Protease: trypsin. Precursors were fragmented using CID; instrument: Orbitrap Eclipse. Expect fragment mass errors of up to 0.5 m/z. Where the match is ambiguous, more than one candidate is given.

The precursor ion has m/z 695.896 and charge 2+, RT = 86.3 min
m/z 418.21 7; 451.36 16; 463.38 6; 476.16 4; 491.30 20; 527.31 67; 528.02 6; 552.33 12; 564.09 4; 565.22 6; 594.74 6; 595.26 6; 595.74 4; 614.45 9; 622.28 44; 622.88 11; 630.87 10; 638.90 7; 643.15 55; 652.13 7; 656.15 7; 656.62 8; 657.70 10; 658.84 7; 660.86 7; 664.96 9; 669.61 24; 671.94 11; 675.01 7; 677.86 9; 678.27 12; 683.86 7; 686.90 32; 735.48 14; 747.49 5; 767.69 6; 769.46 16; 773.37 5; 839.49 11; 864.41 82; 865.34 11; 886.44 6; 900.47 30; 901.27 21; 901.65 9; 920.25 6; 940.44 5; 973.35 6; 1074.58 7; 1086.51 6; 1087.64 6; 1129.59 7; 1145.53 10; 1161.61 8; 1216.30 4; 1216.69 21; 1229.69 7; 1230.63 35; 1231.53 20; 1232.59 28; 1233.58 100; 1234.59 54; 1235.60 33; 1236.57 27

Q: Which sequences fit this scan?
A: [TMTpro]-WMIEPLAAR
Reliability: 99%

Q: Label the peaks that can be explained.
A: 463.38 is a1+ | 491.30 is b1+ | 527.31 is y5+ | 622.28 is b2+ | 686.90 is prec-H2O++ | 735.48 is b3+ | 769.46 is y7+ | 864.41 is b4+ | 865.34 is b4+ 13C | 900.47 is y8+ | 901.27 is y8+ 13C | 1074.58 is b6+ | 1145.53 is b7+ | 1216.69 is b8+

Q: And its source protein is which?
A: Transcriptional regulator, GntR family (KY5_5952, A0A291QGN5), residues 156 to 164.